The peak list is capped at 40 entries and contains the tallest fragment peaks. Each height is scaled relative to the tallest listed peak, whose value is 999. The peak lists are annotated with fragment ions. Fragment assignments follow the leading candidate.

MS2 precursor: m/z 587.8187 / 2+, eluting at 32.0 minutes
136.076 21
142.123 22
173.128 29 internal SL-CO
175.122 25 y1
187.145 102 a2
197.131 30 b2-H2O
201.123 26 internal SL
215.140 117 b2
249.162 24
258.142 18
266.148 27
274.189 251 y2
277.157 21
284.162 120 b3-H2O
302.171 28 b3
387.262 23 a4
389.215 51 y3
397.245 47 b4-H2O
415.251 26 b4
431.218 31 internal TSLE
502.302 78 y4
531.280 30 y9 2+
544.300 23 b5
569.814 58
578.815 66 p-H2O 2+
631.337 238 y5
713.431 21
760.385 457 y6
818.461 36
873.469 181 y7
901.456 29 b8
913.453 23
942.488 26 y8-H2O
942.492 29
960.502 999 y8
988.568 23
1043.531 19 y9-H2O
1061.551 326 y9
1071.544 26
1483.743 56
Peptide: ITSLEELDVR, probability 0.99
Modifications: none; Monoisotopic mass: 1173.6241 Da; Error: -1.1 ppm; Bonds covered: 9 of 9; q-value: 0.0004; Neutral mass: 1173.623 Da; Residues the ladder does not order: none

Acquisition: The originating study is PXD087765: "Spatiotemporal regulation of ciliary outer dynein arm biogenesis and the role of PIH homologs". The sample is from Trypanosoma brucei. The sample: genotype: PIH1D1 RNAi knockdown. Peptides were produced with trypsin as the protease. Tandem mass spectra were obtained on TripleTOF 5600.